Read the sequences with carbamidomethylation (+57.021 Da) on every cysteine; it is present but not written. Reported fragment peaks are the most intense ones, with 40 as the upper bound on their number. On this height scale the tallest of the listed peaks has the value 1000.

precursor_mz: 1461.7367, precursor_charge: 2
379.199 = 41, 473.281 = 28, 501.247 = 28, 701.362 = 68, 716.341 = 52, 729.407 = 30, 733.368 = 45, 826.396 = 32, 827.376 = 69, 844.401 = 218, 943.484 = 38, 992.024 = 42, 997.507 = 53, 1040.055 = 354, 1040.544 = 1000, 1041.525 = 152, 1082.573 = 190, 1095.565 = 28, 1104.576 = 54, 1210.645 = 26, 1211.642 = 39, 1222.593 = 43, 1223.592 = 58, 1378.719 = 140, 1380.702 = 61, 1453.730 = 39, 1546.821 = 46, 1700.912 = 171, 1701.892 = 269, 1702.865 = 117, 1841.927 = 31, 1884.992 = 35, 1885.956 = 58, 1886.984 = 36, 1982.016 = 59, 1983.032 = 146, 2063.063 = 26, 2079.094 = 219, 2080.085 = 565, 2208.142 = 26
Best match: LMQQSQQPPPSPGPAPAQPQQQQGGLAR
Confidence in the match: 0.85
Next best: none
Chemical formula: C124H200N40O40S | Explained intensity: 40% | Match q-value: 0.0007 | Protein match: Flagellar hook-length control protein-like C-terminal domain-containing protein (MXAN_2444, Q1D9K9) | Species: Myxococcus xanthus | Neutral mass: 2921.459 Da
Assignments: 379.199 -> PPPS internal; 473.281 -> y5; 501.247 -> b4; 716.341 -> b6; 729.407 -> y7; 826.396 -> b7-H2O; 827.376 -> b7-NH3; 844.401 -> b7; 1040.055 -> y21^2; 1082.573 -> y10; 1095.565 -> y22-NH3^2; 1210.645 -> y11; 1211.642 -> y11 isotope; 1222.593 -> b11; 1223.592 -> b11 isotope; 1378.719 -> y13; 1546.821 -> y15; 1700.912 -> y17; 1884.992 -> y19; 1982.016 -> y20; 2079.094 -> y21

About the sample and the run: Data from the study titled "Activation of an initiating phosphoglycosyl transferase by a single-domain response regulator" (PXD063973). Source organism: Myxococcus xanthus DK 1622. Recorded for this sample: strain: DK1622 background; material: cells. Enzyme: trypsin. Recorded with HCD fragmentation (instrument: Orbitrap Exploris 480).